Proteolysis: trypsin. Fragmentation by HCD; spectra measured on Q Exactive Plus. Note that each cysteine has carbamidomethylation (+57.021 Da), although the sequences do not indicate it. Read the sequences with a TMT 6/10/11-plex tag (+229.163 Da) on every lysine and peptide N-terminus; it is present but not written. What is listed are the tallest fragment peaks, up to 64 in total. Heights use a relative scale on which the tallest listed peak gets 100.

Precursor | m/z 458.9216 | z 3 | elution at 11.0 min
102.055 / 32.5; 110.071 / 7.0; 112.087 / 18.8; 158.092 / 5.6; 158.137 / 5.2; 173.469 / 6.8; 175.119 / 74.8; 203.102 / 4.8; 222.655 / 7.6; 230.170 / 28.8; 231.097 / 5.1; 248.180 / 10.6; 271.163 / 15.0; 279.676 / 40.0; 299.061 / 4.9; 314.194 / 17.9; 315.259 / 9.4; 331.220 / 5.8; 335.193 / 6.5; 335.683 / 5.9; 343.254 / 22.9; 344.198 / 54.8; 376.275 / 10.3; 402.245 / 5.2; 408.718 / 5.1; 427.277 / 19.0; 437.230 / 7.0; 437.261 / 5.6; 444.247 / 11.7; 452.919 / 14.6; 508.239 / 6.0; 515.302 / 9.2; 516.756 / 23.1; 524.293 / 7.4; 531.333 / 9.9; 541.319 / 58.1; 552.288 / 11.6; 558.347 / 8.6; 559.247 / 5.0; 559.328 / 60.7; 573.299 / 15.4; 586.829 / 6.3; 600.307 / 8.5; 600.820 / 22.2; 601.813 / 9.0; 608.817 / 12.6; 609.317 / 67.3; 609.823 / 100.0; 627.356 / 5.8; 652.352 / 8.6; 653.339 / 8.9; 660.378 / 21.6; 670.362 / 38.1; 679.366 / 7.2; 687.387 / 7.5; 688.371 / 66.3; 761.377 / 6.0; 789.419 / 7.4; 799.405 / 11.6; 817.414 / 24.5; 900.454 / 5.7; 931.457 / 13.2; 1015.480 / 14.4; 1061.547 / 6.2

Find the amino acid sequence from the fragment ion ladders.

From precursor m/z 458.9216 and charge 3+, the neutral mass comes to 1373.743 Da.

We read the y series from the C-terminus, starting from water plus a proton (19.018):
y1 175.119: +156.101 = R
y2 331.220: +156.101 = R
y4 558.347: +227.127 = a gap that fits A + R, or L/I + N, or Q + V (order open)
y5 687.387: +129.040 = E
What is left from the last y ion to MH+: 687.36 = an open gap

We read the b series from the N-terminus, starting from a proton (1.007):
b1 343.254: +342.247 = L/I with the terminal +229.16
b3 559.328: +216.074 = a gap that fits D + T, or E + S (order open)
b4 688.371: +129.043 = E
b5 817.414: +129.043 = E
b6 931.457: +114.043 = N
Step from the last b ion to MH+ less water: 425.28 = an open gap

From b 931.457, y 331.220 and the neutral mass: 113.08 = L/I

Reading, N- to C-terminus: L<216.074>EENLRR (unresolved stretches are given as masses). I and L are not distinguished.

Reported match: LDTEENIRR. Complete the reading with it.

DT weighs 216.075, for the gap of 216.074.
The peptide's calculated mass is 1373.747 Da.

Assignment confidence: 99%
Fragment matches:
- imm E, 102.06
- imm R-NH3, 112.09
- y1-NH3, 158.09
- y1, 175.12
- internal-TE-CO, 203.10
- y3++, 222.66
- intact tag, 230.17
- internal-TE, 231.10
- y4-NH3++, 271.16
- y4++, 279.68
- y2-NH3, 314.19
- a1, 315.26
- y2, 331.22
- y5-H2O++, 335.19
- y5-NH3++, 335.68
- b1, 343.25
- y5++, 344.20
- y6++, 408.72
- y3-NH3, 427.28
- parent-H2O+++, 452.92
- y8-NH3++, 508.24
- y8++, 516.76
- a3, 531.33
- b3-H2O, 541.32
- y4, 558.35
- b3, 559.33
- b8++, 600.82
- a4, 660.38
- b4-H2O, 670.36
- y5, 687.39
- b4, 688.37
- a5, 789.42
- b5-H2O, 799.41
- b5, 817.41
- y7-NH3, 900.45
- b6, 931.46
- y8-NH3, 1015.48